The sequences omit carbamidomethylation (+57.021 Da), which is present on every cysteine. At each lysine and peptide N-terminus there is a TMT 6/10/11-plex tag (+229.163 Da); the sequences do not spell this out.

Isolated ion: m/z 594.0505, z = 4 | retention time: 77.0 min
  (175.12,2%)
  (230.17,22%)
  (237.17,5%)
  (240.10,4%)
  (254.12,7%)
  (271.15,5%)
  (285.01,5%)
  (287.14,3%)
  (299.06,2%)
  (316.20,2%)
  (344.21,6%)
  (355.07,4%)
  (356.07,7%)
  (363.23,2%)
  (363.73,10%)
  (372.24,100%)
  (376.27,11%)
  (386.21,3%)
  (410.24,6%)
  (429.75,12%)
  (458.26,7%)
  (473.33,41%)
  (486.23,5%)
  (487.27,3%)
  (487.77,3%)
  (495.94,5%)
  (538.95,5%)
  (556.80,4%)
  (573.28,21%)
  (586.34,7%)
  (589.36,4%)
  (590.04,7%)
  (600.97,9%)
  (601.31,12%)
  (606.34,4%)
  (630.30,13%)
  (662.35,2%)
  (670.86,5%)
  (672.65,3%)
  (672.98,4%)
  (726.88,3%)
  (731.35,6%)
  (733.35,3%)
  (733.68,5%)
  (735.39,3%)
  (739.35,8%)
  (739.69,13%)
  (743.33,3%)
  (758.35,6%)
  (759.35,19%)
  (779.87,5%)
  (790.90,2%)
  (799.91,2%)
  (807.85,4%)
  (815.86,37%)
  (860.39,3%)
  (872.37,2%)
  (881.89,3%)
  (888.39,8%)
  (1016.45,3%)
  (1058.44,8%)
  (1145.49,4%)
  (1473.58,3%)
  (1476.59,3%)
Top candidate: NNDGEEQEVRDDNRPK (confident)
Modified residues: only the fixed ones
Formula: C90[13C]8H159N29[15N]2O37
Theoretical neutral mass: 2372.1722 Da
Error: +0.3 ppm
Matched intensity: 74%
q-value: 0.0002
Protein: Golgi integral membrane protein 4 (GOLIM4, O00461)
Protein's organism: Homo sapiens
Order not shown by the fragments: V9-R10, N13-R14
Ion assignments: 230.17 (cleaved tag); 237.17 (y2^2); 271.15 (internal-NR); 344.21 (b1); 363.73 (y4-17^2); 372.24 (y4^2); 376.27 (y1); 410.24 (y8^3); 429.75 (y5^2); 458.26 (b2); 473.33 (y2); 486.23 (internal-VRDD); 487.27 (y6^2); 487.77 (y6^2+i); 495.94 (y10^3); 538.95 (y11^3); 556.80 (y7-17^2); 573.28 (b3); 600.97 (y13^3); 601.31 (y13^3+i); 606.34 (y8-17^2); 630.30 (b4); 670.86 (y9-17^2); 731.35 (a5); 758.35 (b11^2); 759.35 (b5); 815.86 (b12^2); 860.39 (a6); 888.39 (b6); 1016.45 (b7); 1145.49 (b8)

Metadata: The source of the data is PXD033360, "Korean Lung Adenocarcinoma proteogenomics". Sample organism: Homo sapiens. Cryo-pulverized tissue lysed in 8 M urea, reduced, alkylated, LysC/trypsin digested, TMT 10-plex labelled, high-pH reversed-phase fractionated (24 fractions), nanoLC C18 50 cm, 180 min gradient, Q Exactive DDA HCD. The sample: material: lung tissue; clinical group: never-smoker lung adenocarcinoma without EGFR or ALK alteration; extract: tryptic peptides, high-pH reversed-phase fraction, global proteome; fraction: 24. For digestion, trypsin was used. The peptide ions were fragmented by HCD; the mass spectrometer was Q Exactive.